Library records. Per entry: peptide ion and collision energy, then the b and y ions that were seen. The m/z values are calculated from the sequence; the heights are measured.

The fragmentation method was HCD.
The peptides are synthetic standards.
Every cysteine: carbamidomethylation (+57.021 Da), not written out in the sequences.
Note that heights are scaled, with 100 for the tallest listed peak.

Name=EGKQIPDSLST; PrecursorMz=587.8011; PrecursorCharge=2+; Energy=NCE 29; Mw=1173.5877
ProductMz	intensity	label
120.066	62	y1
187.071	10	b2
207.098	100	y2
315.166	14	b3
407.214	9	y4
428.214	9	b8++
443.225	30	b4
484.756	10	b9++
556.309	86	b5
619.293	82	y6
768.389	7	b7
855.421	40	b8
968.505	40	b9
1055.537	7	b10
//

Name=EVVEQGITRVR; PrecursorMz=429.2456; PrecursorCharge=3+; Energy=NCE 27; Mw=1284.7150
ProductMz	intensity	label
175.119	4	y1
229.118	10	b2
266.172	2	y4++
351.224	18	y6++
415.254	42	y7++
479.775	99	y8++
529.309	100	y9++
578.844	4	y10++
//

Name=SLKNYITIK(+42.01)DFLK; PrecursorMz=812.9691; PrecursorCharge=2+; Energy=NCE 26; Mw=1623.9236
ProductMz	intensity	label
147.113	10	y1
201.123	7	b2
260.197	7	y2
329.218	13	b3
407.265	14	y3
443.261	26	b4
522.292	14	y4
606.325	30	b5
609.840	3	b10++
683.374	3	b11++
692.398	27	y5
712.911	100	y11++
719.409	23	b6
739.916	1	b12++
769.453	8	y12++
805.482	17	y6
820.456	6	b7
906.529	74	y7
933.540	9	b8
1019.614	57	y8
1103.646	4	b9
1182.677	48	y9
1218.673	9	b10
1296.720	76	y10
1365.741	4	b11
1424.815	8	y11
1478.825	5	b12
//

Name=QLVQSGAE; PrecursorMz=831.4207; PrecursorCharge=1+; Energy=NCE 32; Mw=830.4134
ProductMz	intensity	label
148.060	19	y1
219.098	16	y2
242.150	88	b2
276.119	9	y3
341.218	100	b3
363.151	38	y4
469.277	23	b4
491.210	47	y5
556.309	14	b5
590.278	21	y6
613.330	4	b6
684.367	9	b7
703.362	2	y7
//

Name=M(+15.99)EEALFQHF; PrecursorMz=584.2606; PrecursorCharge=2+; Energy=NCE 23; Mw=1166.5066
ProductMz	intensity	label
166.086	5	y1
277.085	67	b2
303.145	37	y2
406.128	57	b3
431.204	20	y3
477.165	44	b4
501.721	28	b8++
578.272	100	y4
590.249	37	b5
691.356	56	y5
737.317	11	b6
762.393	83	y6
865.376	9	b7
891.436	87	y7
1002.435	4	b8
1020.479	16	y8
//

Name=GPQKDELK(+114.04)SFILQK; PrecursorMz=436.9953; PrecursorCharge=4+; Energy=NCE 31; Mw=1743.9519
ProductMz	intensity	label
147.113	27	y1
155.081	14	b2
194.631	6	y3++
251.173	4	y4++
263.635	3	b5++
275.171	28	y2
283.140	6	b3
328.156	3	b6++
337.514	1	b8+++
366.524	1	b9+++
384.698	3	b7++
388.255	100	y3
411.235	5	b4
453.242	2	b11+++
488.280	1	y11+++
489.293	5	y7++
501.340	40	y4
505.767	5	b8++
526.262	7	b5
549.283	5	b9++
563.317	2	y13+++
622.817	6	b10++
648.408	10	y5
655.305	17	b6
735.440	16	y6
768.389	17	b7
1010.527	3	b8
//

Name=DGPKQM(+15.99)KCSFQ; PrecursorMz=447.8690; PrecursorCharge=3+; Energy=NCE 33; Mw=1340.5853
ProductMz	intensity	label
147.076	100	y1
173.056	15	b2
270.108	2	b3
294.145	8	y2
337.152	1	b6++
398.203	5	b4
401.200	3	b7++
472.702	3	y7++
481.215	6	b8++
524.731	17	b9++
526.262	11	b5
536.749	2	y8++
585.276	12	y9++
598.265	5	b10++
613.786	1	y10++
669.302	2	y5
673.297	11	b6
801.392	2	b7
//

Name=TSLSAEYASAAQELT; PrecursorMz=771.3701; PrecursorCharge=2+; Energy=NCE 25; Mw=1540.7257
ProductMz	intensity	label
120.066	30	y1
189.087	20	b2
233.150	74	y2
302.171	14	b3
362.192	24	y3
389.203	25	b4
460.240	21	b5
490.251	28	y4
561.288	32	y5
589.283	56	b6
632.325	15	y6
719.357	35	y7
752.346	39	b7
790.394	27	y8
823.383	48	b8
910.415	17	b9
953.457	29	y9
981.452	24	b10
1052.490	29	b11
1082.500	6	y10
1153.537	5	y11
1180.548	23	b12
1309.591	100	b13
//

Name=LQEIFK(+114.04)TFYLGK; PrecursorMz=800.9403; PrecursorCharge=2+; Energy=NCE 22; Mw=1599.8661
ProductMz	intensity	label
204.134	50	y2
242.150	94	b2
317.218	40	y3
371.193	93	b3
480.282	19	y4
484.277	26	b4
627.350	27	y5
631.345	22	b5
680.369	34	y10++
728.398	56	y6
744.398	69	y11++
873.483	33	b6
970.536	47	y7
1117.604	100	y8
1121.599	16	b8
1230.688	47	y9
1359.731	91	y10
1397.746	22	b10
//

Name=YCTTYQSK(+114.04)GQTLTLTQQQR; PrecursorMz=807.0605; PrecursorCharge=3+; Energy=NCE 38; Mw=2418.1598
ProductMz	intensity	label
175.119	30	y1
303.178	14	y2
324.101	42	b2
431.236	24	y3
526.197	7	b4
559.295	24	y4
660.342	84	y5
773.426	55	y6
874.474	100	y7
987.558	44	y8
1088.606	32	y9
1216.664	9	y10
1273.686	37	y11
//

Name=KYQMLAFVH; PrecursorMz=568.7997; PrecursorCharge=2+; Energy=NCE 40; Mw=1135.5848
ProductMz	intensity	label
156.077	100	y1
255.145	17	y2
292.166	4	b2
402.214	11	y3
420.224	3	b3
473.251	6	y4
551.265	2	b4
586.335	2	y5
664.349	2	b5
717.375	3	y6
735.386	3	b6
882.454	2	b7
1008.497	1	y8
//

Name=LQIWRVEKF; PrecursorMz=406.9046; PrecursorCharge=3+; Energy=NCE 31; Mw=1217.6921
ProductMz	intensity	label
166.086	97	y1
242.150	66	b2
294.181	45	y2
339.700	10	y5++
423.224	7	y3
432.740	38	y6++
489.282	100	y7++
522.292	7	y4
553.311	24	y8++
678.393	24	y5
864.473	79	y6
925.525	3	b7
977.557	7	y7
//

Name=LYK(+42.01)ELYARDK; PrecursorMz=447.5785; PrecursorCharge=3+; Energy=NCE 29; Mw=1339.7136
ProductMz	intensity	label
147.113	21	y1
277.155	9	b2
326.674	6	y5++
418.241	10	y3
447.738	11	y7++
489.278	39	y4
532.790	92	y8++
576.303	20	b4
614.322	100	y9++
652.341	49	y5
765.425	49	y6
894.468	56	y7
//